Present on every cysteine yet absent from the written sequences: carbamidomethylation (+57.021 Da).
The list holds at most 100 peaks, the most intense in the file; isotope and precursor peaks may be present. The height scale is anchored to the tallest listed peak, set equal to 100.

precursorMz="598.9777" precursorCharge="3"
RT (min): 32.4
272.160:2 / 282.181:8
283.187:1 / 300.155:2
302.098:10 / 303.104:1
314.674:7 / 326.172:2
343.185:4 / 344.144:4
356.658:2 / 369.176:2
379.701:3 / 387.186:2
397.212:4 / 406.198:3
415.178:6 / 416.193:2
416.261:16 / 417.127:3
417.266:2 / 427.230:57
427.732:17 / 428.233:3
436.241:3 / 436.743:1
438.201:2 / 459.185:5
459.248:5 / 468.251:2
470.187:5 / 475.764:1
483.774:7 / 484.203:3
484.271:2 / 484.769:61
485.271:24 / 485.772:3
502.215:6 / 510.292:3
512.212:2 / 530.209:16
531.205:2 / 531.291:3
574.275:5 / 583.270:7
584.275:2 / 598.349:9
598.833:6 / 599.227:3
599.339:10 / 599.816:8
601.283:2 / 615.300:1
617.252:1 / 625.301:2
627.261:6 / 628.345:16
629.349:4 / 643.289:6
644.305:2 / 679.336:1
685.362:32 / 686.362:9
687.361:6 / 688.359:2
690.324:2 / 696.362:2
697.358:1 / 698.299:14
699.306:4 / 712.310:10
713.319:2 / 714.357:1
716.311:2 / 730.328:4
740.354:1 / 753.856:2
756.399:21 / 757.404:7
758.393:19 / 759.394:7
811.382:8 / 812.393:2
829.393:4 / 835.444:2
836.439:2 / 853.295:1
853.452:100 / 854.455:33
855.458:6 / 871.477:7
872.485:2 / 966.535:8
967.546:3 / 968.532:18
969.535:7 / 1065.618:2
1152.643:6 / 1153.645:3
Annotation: 416.261: y4, 531.291: y5 +D, 628.345: y6 +P, 314.674: y6++, 685.362: y7 +G, 343.185: y7++, 756.399: y8 +A, 853.452: y9 +P, 427.230: y9++, 966.535: y10 +L, 483.774: y10++, 1152.643: y12 +SV, 344.144: b3 +DID, 530.209: b5 +DA, 643.289: b6 +I, 730.328: b7 +S, 829.393: b8 +V, 835.444: y9-H2O, 712.310: b7-H2O, 811.382: b8-H2O, 502.215: a5, 615.300: a6, 272.160: internal-AIS, 282.181: internal-LPA, 300.155: internal-DAI, 302.098: internal-DDA, 387.186: internal-DAIS, 438.201: internal-PAGPD, 283.187: internal-LPA 13C, 303.104: internal-DDA 13C, 417.266: y4 13C, 427.732: y9++ 13C, 428.233: y9++ 13C2, 484.271: y10++ 13C, 629.349: y6 13C, 686.362: y7 13C, 687.361: y7 13C2, 688.359: y7 13C3, 713.319: b7-H2O 13C, 757.404: y8 13C, 854.455: y9 13C, 855.458: y9 13C2, 967.546: y10 13C, 1153.645: y12 13C
Candidate: DIDDAISVLPAGPDGALR
Match confidence: 99%
Mods: none; Chemical formula: C77H127N21O28; Calculated mass: 1793.9159 Da; Precursor mass error: -2.6 ppm; Explained intensity: 60%; From protein: exoribonuclease II (MXAN_0024, Q1DGB6); Protein positions: 194-211; Neutral mass: 1793.911 Da

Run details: Derived from Myxococcus xanthus DK 1622. Conditions of this sample: strain: DK1622 background; material: cells. Protein cleavage by trypsin. The spectra come from Orbitrap Exploris 480, and fragmentation was by HCD.